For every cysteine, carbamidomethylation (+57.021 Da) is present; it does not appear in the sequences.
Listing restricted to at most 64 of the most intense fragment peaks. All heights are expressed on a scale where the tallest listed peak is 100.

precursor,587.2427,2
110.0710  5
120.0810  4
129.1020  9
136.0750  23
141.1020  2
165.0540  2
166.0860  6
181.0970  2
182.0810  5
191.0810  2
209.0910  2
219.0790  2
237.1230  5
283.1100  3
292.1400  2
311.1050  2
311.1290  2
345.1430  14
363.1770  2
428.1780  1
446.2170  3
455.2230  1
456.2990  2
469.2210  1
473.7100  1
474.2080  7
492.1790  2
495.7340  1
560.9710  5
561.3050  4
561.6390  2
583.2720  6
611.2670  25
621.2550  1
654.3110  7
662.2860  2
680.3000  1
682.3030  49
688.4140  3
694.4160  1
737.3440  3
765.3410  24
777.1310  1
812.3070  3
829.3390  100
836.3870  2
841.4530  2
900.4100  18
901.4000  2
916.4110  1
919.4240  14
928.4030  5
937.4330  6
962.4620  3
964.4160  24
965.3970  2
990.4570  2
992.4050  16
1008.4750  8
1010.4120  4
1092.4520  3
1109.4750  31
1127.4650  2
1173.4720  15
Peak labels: y1 +Y = 182.0810; y2 +Y = 345.1430; y3 +M(ox) = 492.1790; y7 = 965.3970; b2 +(pyro)-QP = 209.0910; b4 +HQ = 474.2080; b5 +H = 611.2670; b6 +A = 682.3030; b7 +M(ox) = 829.3390; b8 +Y = 992.4050; y3-CH4SO = 428.1780; b2-H2O = 191.0810; b7-CH4SO = 765.3410; b7-NH3 = 812.3070; b8-CH4SO = 928.4030; a2 = 181.0970; a4 = 446.2170; a5 = 583.2720; a6 = 654.3110; precursor = 1173.4720; internal-AM(ox) = 219.0790; internal-M(ox)Y-CO = 283.1100; internal-M(ox)Y = 311.1050; internal-PHQ = 363.1770; imm H = 110.0710; imm Y = 136.0750
Call: (pyro)-QPHQHAM(ox)YY
Match probability: 99%
Modifications: cyclisation to pyroglutamate on the N-terminus and oxidation on M7
Chemical formula: C53H68N14O15S
Precursor error: -0.1 ppm
Matched intensity: 64%
Backbone bonds with an ion: 6 of 8

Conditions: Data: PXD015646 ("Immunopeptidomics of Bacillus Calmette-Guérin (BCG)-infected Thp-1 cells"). The sample: organism: Homo sapiens infected with Mycobacterium bovis BCG; strain: THP-1; material: macrophage-like cells (PMA-differentiated); treatment: infection with BCG-GFP; extract: HLA class I-bound peptides (W6/32 immunoprecipitation); fraction: pooled even HPLC fractions. A protease was not used on the sample before the peptides were measured. Spectrometer: Orbitrap Fusion Lumos.